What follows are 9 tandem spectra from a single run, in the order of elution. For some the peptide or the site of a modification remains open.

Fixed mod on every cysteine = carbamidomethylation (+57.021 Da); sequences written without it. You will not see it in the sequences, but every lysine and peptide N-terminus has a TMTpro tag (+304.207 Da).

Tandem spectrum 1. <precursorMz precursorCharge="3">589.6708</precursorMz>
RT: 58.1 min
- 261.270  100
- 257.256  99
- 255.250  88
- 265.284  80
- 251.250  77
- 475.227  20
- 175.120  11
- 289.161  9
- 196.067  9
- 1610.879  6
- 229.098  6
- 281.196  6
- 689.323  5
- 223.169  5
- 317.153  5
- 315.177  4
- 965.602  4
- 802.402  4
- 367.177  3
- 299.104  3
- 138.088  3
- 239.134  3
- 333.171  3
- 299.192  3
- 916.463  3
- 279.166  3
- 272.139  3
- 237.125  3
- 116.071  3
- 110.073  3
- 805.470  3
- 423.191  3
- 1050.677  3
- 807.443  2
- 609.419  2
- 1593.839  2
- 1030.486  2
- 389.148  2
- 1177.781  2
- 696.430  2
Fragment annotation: y1 = 175.120, y2 = 289.161, y4 = 475.227, y6 = 689.323, y7 = 802.402, y8 = 916.463, y9 = 1030.486, b3 = 965.602, y2-NH3 = 272.139
Putative peptide: KNNLVDADNR
Estimated confidence: fairly high
PTMs: only the fixed ones
Calculated mass: 1765.9932 Da
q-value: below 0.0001
Residues the ladder does not order: V5-D6, A7-D8

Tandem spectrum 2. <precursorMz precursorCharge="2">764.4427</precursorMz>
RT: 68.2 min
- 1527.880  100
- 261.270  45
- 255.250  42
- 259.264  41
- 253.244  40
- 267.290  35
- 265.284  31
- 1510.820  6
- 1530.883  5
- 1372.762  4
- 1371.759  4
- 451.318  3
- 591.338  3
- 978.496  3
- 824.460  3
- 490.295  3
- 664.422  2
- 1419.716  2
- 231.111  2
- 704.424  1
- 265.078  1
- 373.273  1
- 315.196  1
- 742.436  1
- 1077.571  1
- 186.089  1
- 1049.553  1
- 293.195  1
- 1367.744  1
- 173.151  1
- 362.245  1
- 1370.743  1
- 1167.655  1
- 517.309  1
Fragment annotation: y1 = 451.318, y3 = 664.422, y4 = 824.460, b2 = 490.295, b3 = 591.338, b4 = 704.424, b6 = 978.496, b7 = 1077.571, prec = 1527.880
Putative peptide: GQTICNVK
Estimated confidence: fairly high
PTMs: only the fixed ones
Calculated mass: 1526.8736 Da
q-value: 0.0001
Residues the ladder does not order: G1-Q2

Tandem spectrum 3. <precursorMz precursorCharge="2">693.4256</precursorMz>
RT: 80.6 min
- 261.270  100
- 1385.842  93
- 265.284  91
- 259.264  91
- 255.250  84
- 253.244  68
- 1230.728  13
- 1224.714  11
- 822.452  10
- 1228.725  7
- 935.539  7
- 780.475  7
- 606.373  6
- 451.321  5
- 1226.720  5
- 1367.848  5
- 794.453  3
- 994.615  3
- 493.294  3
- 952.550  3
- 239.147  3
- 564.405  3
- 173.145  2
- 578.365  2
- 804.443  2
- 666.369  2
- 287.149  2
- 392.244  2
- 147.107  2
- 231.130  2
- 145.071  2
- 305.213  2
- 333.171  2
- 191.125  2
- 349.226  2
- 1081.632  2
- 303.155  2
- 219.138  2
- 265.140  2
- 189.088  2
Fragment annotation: y1 = 451.321, y2 = 564.405, y4 = 780.475, y6 = 994.615, b1 = 392.244, b2 = 493.294, b3 = 606.373, b5 = 822.452, b6 = 935.539, b5-H2O = 804.443, a5 = 794.453, prec = 1385.842, cleaved tag = 305.213
Putative peptide: STISEIK
Estimated confidence: fairly high
PTMs: only the fixed ones
Calculated mass: 1384.8423 Da
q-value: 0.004
Residues the ladder does not order: S4-E5

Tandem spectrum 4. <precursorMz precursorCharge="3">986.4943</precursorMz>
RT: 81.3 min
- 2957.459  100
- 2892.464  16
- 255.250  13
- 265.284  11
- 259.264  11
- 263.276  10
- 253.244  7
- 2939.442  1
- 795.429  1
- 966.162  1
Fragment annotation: prec = 2957.459
Putative peptide: DVDECSM(+15.99)KPSVCGSAVCK
Estimated confidence: low

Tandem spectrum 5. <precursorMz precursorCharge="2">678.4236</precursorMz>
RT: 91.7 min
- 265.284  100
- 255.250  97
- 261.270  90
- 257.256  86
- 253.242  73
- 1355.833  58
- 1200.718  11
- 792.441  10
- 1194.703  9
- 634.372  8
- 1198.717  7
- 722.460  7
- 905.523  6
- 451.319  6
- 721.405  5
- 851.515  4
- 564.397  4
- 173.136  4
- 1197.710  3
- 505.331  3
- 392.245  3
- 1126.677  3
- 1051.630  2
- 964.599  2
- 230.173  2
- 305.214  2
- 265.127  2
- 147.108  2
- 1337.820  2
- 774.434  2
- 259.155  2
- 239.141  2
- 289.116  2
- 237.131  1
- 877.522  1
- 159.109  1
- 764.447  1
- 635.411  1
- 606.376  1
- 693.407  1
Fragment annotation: y1 = 451.319, y2 = 564.397, y5 = 851.515, y6 = 964.599, b1 = 392.245, b2 = 505.331, b3 = 634.372, b4 = 721.405, b5 = 792.441, b6 = 905.523, b5-H2O = 774.434, a3 = 606.376, a4 = 693.407, a5 = 764.447, prec = 1355.833, cleaved tag = 305.214
Putative peptide: SLESALK
Estimated confidence: fairly high
PTMs: only the fixed ones
Calculated mass: 1354.8317 Da
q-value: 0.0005
Residues the ladder does not order: none

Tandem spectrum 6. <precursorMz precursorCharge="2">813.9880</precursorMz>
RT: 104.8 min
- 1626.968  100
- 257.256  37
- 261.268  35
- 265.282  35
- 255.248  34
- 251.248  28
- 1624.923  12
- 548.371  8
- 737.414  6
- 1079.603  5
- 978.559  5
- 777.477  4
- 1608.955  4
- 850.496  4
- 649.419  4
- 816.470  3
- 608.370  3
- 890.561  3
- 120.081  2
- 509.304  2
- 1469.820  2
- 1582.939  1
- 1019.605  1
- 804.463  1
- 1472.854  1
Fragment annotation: y2 = 548.371, y3 = 649.419, y4 = 777.477, y5 = 890.561, y6 = 1019.605, b2 = 509.304, b3 = 608.370, b4 = 737.414, b5 = 850.496, b6 = 978.559, b7 = 1079.603, prec = 1626.968, imm. F = 120.081
Putative peptide: GFVEIQTPK
Estimated confidence: fairly high
PTMs: only the fixed ones
Calculated mass: 1625.9638 Da
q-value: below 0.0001
Residues the ladder does not order: G1-F2, P8-K9

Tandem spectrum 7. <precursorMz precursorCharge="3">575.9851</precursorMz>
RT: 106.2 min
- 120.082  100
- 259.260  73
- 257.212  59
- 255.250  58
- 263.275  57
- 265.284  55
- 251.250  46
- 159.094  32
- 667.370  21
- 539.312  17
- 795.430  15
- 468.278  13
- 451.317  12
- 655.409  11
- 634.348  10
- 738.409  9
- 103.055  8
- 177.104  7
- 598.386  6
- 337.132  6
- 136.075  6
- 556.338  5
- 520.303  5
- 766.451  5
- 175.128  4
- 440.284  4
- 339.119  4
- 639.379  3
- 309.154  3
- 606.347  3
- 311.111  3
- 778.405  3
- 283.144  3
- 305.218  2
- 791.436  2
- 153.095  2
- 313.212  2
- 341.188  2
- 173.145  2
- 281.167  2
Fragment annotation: y1 = 451.317, y2 = 598.386, y3 = 655.409, b1 = 468.278, b2 = 539.312, b3 = 667.370, b4 = 738.409, b5 = 795.430, b5-NH3 = 778.405, a1 = 440.284, a3 = 639.379, imm. F = 120.082, imm. Y = 136.075
Putative peptide: YAQAGFEGFK
Estimated confidence: high
PTMs: only the fixed ones
Calculated mass: 1724.9383 Da
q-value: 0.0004
Residues the ladder does not order: F6-E7

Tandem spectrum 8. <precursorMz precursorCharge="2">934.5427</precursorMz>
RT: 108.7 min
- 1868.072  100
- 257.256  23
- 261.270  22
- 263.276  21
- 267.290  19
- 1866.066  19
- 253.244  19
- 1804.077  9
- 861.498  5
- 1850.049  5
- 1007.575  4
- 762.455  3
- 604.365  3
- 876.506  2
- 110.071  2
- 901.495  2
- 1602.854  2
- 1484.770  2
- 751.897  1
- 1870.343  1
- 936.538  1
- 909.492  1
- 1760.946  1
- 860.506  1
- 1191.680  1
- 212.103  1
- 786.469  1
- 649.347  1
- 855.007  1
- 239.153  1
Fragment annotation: y6 = 1007.575, b3 = 649.347, b5 = 861.498, prec = 1868.072
Putative peptide: SQEIVPFPNTK
Estimated confidence: low

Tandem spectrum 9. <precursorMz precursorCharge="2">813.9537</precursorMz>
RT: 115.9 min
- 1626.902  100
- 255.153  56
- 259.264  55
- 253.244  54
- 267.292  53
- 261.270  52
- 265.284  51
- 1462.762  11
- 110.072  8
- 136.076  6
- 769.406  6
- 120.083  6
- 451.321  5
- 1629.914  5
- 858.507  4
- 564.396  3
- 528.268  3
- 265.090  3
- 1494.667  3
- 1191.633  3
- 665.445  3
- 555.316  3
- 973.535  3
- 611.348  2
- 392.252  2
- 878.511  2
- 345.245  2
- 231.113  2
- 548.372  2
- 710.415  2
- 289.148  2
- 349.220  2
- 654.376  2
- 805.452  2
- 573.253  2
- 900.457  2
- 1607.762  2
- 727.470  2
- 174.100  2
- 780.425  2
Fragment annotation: y1 = 451.321, y2 = 564.396, y3 = 727.470, y4 = 858.507, y5 = 973.535, b1 = 392.252, b2 = 555.316, b3 = 654.376, b4 = 769.406, b5 = 900.457, prec-NH3^2 = 805.452, prec = 1626.902, imm. Y = 136.076
Putative peptide: SYVDMYLK
Estimated confidence: fairly high
PTMs: only the fixed ones
Calculated mass: 1625.8984 Da
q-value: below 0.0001
Taxon: Cricetulus griseus
Residues the ladder does not order: none

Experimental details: Sampled organism(s): Cricetulus griseus. The sample: run type: fraction series; strain: CHO-K1 GS; material: cells; extract: tryptic peptides, high pH reversed-phase fraction; fraction: fraction 3. Digested with trypsin. The mass spectrometer was timsTOF Pro.